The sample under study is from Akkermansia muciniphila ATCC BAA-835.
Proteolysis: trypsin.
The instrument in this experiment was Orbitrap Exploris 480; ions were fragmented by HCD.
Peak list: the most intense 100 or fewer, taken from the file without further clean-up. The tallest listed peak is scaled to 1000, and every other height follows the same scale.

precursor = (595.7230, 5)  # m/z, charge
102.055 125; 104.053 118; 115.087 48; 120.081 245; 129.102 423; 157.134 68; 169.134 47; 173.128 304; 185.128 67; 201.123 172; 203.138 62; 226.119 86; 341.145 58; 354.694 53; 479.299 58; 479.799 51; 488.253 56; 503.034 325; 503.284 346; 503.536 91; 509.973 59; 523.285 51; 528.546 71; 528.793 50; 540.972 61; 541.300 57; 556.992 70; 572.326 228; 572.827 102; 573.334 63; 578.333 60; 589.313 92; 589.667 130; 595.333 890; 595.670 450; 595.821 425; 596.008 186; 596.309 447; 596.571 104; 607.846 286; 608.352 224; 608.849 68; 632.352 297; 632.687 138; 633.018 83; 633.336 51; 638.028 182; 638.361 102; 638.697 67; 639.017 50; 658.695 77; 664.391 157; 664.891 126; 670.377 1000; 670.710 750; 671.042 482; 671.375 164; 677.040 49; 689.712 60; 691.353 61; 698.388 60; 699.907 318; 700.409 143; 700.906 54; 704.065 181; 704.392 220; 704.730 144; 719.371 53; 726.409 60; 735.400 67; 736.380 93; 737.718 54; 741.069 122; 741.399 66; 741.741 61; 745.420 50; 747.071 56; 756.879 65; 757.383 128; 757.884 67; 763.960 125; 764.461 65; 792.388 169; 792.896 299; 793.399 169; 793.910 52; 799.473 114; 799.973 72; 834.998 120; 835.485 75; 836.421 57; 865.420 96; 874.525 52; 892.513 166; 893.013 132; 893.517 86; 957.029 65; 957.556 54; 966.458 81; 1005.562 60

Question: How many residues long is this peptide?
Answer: The peptide has 27 residues.

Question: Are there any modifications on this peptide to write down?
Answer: None.

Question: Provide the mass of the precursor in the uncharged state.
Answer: Applying (m/z − 1.00728) × 5 yields 2973.579 Da.

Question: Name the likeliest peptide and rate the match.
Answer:
* MKVETFETPQDAAKALAGEVAELIRTR 0.99

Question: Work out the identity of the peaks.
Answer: y(19) 3+ (670.38) | y(19) 3+ isotope (670.71) | y(19) 3+ 2nd isotope (671.04) | y(13) 2+ (699.91) | y(11) 2+ (607.85) | Imm-F (120.08) | y(10) 2+ (572.33) | y(11) 2+ isotope (608.35) | y(18) 3+ (638.03) | y(20) 3+ (704.07) | y(17) 2+ (892.51) | y(19) 3+ 3rd isotope (671.38) | y(12) 2+ (664.39) | y(13) 2+ isotope (700.41) | y(17) 2+ isotope (893.01) | y(12) 2+ isotope (664.89) | Imm-E (102.06) | y(14) 2+ (763.96) | y(16) 2+ (835.00) | Imm-M (104.05) | y(15) 2+ (799.47) | y(10) 2+ isotope (572.83) | y(18) 3+ isotope (638.36) | b(7) (865.42) | b(6) (736.38) | b(5) (589.31) | y(17) 2+ 2nd isotope (893.52) | b(8) (966.46) | y(15) 2+ isotope (799.97) | y(16) 3+ (556.99) | y(11) 2+ 2nd isotope (608.85) | y(18) 3+ 2nd isotope (638.70) | y(14) 2+ isotope (764.46) | y(10) 2+ 2nd isotope (573.33) | y(8) 2+ (479.30) | PQD internal (341.15) | b(4) (488.25) | y(21) 3+ (747.07) | y(13) 2+ 2nd isotope (700.91) | y(8) 2+ isotope (479.80)

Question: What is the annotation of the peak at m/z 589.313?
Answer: m/z 589.313 is labelled b(5), which refers to the first 5 residues (MKVET), charge 1+.